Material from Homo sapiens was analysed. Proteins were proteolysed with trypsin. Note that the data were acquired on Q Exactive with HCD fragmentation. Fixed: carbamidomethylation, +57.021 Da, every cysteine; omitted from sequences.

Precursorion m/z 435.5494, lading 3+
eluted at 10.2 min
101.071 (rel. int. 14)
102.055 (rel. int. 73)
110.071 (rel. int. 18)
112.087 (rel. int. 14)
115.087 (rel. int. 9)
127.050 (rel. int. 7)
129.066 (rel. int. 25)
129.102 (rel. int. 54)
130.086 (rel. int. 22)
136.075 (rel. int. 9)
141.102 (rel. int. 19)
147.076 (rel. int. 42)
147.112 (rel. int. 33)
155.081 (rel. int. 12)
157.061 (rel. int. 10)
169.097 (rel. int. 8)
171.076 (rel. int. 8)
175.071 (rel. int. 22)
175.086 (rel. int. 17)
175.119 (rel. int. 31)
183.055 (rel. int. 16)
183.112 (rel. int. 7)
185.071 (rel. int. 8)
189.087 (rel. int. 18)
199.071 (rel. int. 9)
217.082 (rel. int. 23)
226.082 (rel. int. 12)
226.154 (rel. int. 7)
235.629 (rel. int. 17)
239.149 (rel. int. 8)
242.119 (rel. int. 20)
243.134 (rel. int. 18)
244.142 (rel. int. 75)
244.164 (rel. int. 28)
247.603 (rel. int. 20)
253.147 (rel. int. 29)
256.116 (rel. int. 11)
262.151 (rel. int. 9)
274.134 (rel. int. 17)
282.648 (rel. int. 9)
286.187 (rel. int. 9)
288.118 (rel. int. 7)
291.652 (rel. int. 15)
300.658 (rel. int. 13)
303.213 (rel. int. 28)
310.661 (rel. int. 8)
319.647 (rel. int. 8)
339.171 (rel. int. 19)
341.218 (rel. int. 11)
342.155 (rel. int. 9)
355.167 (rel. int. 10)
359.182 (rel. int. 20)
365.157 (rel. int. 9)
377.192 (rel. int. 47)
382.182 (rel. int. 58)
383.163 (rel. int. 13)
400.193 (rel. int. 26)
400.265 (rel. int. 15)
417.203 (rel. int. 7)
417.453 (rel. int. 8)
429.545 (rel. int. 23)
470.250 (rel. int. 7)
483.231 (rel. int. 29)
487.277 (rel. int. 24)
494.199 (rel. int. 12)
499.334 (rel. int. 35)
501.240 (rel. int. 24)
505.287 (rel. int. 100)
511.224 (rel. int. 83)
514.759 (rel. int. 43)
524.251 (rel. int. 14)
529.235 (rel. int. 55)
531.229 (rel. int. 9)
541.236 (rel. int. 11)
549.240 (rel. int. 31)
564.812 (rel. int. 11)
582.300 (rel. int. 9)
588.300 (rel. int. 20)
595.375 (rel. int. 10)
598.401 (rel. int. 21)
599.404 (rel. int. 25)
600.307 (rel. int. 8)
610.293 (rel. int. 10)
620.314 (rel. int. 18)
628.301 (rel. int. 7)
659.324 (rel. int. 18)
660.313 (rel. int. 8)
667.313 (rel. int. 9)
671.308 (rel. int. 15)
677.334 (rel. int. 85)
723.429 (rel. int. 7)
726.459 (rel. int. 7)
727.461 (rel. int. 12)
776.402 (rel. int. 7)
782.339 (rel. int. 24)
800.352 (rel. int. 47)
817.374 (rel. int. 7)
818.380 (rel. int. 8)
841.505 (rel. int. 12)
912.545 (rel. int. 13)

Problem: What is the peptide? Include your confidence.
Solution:
  ENREVGDW(ox)RK: probable, 90%

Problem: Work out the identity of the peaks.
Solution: {"y1": 147.112, "y2": 303.213, "y3": 505.287, "y3++": 253.147, "y4": 620.314, "y4++": 310.661, "y5": 677.334, "y5++": 339.171, "y6": 776.402, "y9++": 588.300, "b3": 400.193, "b4": 529.235, "b5": 628.301, "b7": 800.352, "y1-H2O": 129.102, "y1-NH3": 130.086, "y2-NH3": 286.187, "y3-H2O": 487.277, "y5-H2O": 659.324, "y5-NH3": 660.313, "b2-H2O": 226.082, "b3-H2O": 382.182, "b3-NH3": 383.163, "b4-H2O": 511.224, "b4-H2O++": 256.116, "b5-H2O": 610.293, "b6-H2O": 667.313, "b7-H2O": 782.339, "a1": 102.055, "a4": 501.240, "a5": 600.307, "precursor-H2O+++": 429.545, "int. W(ox)R": 359.182, "int. GDW(ox)R": 531.229, "imm(R-NH3)": 112.087}

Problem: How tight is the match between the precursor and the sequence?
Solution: m/z calculated: 435.5496. Resulting error: -0.4 ppm.

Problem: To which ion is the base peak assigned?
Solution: m/z 505.287 is assigned as y3, that is, the last 3 residues (WRK), charge 1+.

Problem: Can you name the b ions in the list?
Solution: b3, b4, b5 and b7.

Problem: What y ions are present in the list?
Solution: y1, y2, y3, y4, y5, y6 and y9.